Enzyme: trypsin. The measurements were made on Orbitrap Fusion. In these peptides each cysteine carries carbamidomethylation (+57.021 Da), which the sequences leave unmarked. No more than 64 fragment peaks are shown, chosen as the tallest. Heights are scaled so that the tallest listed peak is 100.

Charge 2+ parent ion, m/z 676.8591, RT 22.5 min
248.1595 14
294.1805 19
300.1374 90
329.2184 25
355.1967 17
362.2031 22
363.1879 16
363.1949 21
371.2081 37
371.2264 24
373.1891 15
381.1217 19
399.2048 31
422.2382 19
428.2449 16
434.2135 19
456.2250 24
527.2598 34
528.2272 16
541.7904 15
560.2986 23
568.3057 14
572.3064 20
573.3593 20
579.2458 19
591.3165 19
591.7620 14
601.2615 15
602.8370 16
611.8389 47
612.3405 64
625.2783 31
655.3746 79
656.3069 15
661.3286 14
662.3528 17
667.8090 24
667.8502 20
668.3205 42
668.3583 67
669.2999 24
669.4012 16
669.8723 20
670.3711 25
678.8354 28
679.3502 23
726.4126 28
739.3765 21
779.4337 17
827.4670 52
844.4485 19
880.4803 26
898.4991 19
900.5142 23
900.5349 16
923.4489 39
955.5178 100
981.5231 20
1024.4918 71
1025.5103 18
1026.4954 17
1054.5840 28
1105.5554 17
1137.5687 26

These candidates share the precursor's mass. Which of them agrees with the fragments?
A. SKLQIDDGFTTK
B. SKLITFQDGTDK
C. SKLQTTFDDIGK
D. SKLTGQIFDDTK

D (SKLTGQIFDDTK).

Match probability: 0.90
Ion assignments: {"1024.4918": "y9", "923.4489": "y8", "625.2783": "y5", "1137.5687": "y10", "329.2184": "b3", "560.2986": "y10-H2O^2+", "667.8502": "parent-H2O^2+", "1105.5554": "b10", "363.1879": "y3", "248.1595": "y2"}
Apparently also in the isolation window: MPAVGATAPPVGSAK [z=2] - b3 300.1374, y4 362.2031, b4 399.2048, b5 456.2250, b6 527.2598, y7 655.3746, y8 726.4126, y9 827.4670, y10 898.4991, y11 955.5178, y12 1054.5840